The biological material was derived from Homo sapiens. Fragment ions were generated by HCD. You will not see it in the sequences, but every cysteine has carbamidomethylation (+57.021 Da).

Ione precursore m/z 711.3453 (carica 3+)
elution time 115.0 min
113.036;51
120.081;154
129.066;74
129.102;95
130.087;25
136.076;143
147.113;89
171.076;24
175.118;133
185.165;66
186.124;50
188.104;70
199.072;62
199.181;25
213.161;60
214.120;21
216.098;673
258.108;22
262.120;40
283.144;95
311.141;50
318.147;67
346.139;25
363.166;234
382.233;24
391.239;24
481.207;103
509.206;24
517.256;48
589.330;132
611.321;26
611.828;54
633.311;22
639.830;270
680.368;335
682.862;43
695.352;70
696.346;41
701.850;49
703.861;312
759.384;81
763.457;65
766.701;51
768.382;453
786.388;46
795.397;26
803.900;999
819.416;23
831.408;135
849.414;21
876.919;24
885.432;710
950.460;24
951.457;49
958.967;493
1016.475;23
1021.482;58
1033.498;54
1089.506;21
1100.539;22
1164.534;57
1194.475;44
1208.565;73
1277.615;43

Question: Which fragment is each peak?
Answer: 120.081 [imm(F)]; 136.076 [imm(Y)]; 175.118 [y1]; 185.165 [internal LV-CO]; 188.104 [a2]; 199.072 [b2-NH3]; 213.161 [internal LV]; 216.098 [b2]; 258.108 [internal EQ]; 262.120 [internal NF]; 283.144 [internal FY-CO]; 311.141 [internal FY]; 346.139 [b3-NH3]; 363.166 [b3]; 382.233 [y6^2]; 509.206 [b4-NH3]; 611.321 [y11^2]; 639.830 [y12^2]; 695.352 [y13-NH3^2]; 703.861 [y13^2]; 759.384 [y14-H2O^2]; 763.457 [y6]; 768.382 [y14^2]; 803.900 [y15^2]; 876.919 [y16-NH3^2]; 885.432 [y16^2]; 950.460 [y17-NH3^2]; 958.967 [y17^2]

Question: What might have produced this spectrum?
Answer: TNFYAEQGGQASDRGYLVR
ID confidence: high
Other possibilities: -

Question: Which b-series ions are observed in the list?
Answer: b2 and b3.

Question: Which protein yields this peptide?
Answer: Alanine--tRNA ligase, mitochondrial (AARS2, Q5JTZ9), residues 562 to 580.

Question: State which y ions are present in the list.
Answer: y1, y6, y11, y12, y13, y14, y15, y16 and y17.